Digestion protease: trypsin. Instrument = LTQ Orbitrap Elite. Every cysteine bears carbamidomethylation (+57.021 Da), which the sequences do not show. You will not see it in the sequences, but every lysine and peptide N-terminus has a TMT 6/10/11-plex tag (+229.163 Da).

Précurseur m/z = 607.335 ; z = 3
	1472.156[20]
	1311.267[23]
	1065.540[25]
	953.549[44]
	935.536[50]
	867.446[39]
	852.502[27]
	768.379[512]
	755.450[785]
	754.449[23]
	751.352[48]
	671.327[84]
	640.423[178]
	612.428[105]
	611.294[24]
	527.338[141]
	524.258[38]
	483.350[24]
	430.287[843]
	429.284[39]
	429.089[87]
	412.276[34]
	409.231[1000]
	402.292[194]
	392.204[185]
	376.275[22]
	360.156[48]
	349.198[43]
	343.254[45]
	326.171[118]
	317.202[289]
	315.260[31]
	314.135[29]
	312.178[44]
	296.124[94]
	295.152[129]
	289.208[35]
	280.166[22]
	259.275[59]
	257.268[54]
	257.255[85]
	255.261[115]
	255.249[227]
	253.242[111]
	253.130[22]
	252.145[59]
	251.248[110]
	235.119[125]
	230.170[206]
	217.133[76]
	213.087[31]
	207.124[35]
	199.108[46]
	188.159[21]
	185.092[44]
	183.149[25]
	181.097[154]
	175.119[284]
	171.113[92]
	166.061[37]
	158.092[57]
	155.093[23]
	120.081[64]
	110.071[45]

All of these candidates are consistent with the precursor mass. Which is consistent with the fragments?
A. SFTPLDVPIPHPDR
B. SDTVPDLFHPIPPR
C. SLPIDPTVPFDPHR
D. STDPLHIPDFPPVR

The answer is C. Looking at matched b and y ions, we get 3 for A, 2 for B, 15 for C and 2 for D.

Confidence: 99%
Fragment assignments:
mz,ion
409.231,y3
430.287,b2
755.450,b5
768.379,y6
317.202,b1
175.119,y1
230.170,cleaved tag
402.292,a2
392.204,y3-NH3
640.423,b4
181.097,internal PT-H2O
527.338,b3
295.152,y2-NH3
235.119,internal PH
326.171,internal PID
612.428,a4
296.124,internal DPT-H2O
171.113,internal PT-CO
671.327,y5
120.081,imm F
158.092,y1-NH3
935.536,b7-H2O
360.156,internal PFD
751.352,y6-NH3
199.108,internal PT
110.071,imm H
953.549,b7
312.178,y2
185.092,internal DP-CO
867.446,y7
524.258,y4
289.208,a1
207.124,internal PH-CO
412.276,b2-H2O
213.087,internal DP
314.135,internal DPT
852.502,b6
1065.540,y9